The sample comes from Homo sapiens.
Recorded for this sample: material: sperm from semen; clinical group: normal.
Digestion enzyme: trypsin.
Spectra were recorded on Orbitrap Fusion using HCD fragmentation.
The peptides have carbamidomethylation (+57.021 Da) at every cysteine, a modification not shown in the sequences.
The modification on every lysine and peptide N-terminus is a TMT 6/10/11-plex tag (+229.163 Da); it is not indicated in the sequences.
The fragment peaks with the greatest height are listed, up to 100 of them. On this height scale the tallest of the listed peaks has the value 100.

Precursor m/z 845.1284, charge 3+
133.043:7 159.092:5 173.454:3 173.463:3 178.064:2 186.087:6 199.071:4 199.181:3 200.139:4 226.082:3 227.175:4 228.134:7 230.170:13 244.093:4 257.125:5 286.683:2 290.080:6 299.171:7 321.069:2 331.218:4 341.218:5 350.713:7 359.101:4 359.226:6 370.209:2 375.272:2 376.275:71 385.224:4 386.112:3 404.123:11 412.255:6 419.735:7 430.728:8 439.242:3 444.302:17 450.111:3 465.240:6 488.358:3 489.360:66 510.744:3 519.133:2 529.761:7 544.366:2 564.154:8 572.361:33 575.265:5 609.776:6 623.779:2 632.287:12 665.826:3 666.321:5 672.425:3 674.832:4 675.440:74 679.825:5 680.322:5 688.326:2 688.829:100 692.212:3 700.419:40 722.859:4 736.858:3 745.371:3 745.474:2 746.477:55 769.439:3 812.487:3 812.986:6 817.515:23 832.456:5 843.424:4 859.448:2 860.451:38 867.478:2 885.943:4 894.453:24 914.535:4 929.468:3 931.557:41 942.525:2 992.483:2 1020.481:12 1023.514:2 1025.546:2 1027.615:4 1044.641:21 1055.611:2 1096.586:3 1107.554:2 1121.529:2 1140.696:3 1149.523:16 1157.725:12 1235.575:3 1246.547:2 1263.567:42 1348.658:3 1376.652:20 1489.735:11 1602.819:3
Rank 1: TIQQCCENILLNAAWLK (99%)
Elemental formula: C106[13C]8H187N27[15N]2O31S2; Precursor mass error: +1.4 ppm; Backbone bonds with an ion: 16 of 16; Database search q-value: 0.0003; Protein: Puromycin-sensitive aminopeptidase (NPEPPS, P55786); Residues: 883-899; Taxon: Homo sapiens; Neutral mass: 2532.363 Da; Stretches of unproven order: none
Annotation:
imm C(cam) 133.04
imm W 159.09
internal NA 186.09
internal IL-28 199.18
internal NI-28 200.14
internal EN-18 226.08
internal IL 227.18
internal NI 228.13
cleaved tag 230.17
internal EN 244.09
internal QQ 257.13
internal CE 290.08
internal LNA 299.17
internal CC 321.07
b1 331.22
internal NIL 341.22
internal IQQ 370.21
y1 376.28
internal CEN-18 386.11
internal CEN 404.12
internal LLNA 412.26
b2 444.30
internal CCE 450.11
y2 489.36
a3 544.37
internal CCEN 564.15
b3 572.36
a4 672.43
y3 675.44
b4 700.42
y4 746.48
y5 817.52
a5 832.46
b5-17 843.42
b5 860.45
y6-17 914.54
y6 931.56
a6 992.48
b6 1020.48
y7-17 1027.62
y7 1044.64
a7 1121.53
y8-17 1140.70
b7 1149.52
y8 1157.73
a8 1235.58
b8-17 1246.55
b8 1263.57
a9 1348.66
b9 1376.65
b10 1489.74
b11 1602.82